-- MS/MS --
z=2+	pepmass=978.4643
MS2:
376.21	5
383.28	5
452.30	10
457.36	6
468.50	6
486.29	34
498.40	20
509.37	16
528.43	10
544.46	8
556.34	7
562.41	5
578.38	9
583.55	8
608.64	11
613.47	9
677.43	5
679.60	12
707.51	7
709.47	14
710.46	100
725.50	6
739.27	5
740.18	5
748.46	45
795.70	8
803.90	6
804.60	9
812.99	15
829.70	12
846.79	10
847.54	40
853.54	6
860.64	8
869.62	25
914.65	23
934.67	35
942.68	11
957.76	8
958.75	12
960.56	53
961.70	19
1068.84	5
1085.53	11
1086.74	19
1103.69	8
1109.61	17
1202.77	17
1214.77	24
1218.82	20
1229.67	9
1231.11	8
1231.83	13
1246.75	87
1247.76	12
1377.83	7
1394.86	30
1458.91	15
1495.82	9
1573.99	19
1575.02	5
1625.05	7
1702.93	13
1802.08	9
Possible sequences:
1. AFIETYQQQHPDDEVK[+8.0142] | firm
Mods: a heavy SILAC label on K16
Formula: C80[13C]6H126N20[15N]2O30
Precursor mass error: -0.6 ppm
Matched intensity: 58%
Protein match: FMN-dependent NADH:quinone oxidoreductase (azoR, Q99X11)
Position in protein: 25-40
Neutral mass: 1954.914 Da
Ions assigned:
383.28: y3
498.40: y4
613.47: y5
710.46: y6
847.54: y7
1103.69: y9
1231.83: y10
1394.86: y11
1495.82: y12
748.46: y12^2
1625.05: y13
812.99: y13^2
869.62: y14^2
562.41: b5
725.50: b6
853.54: b7
1109.61: b9
1246.75: b10
1458.91: b12
1573.99: b13
1702.93: b14
1802.08: b15
1086.74: y9-NH3
1214.77: y10-NH3
1377.83: y11-NH3
860.64: y14-H2O^2
544.46: b5-H2O
707.51: b6-H2O
1229.67: b10-NH3
1247.76: b10 13C
1575.02: b13 13C

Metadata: The sample analysed here came from Staphylococcus aureus subsp. aureus str. Newman. The sample: strain: Newman; material: cells; medium: chemically defined medium without methionine; treatment: methionine addition after methionine deprivation; dose: 10 mM methionine. Cleavage enzyme: trypsin. Fragment m/z values are accurate only to about 0.5.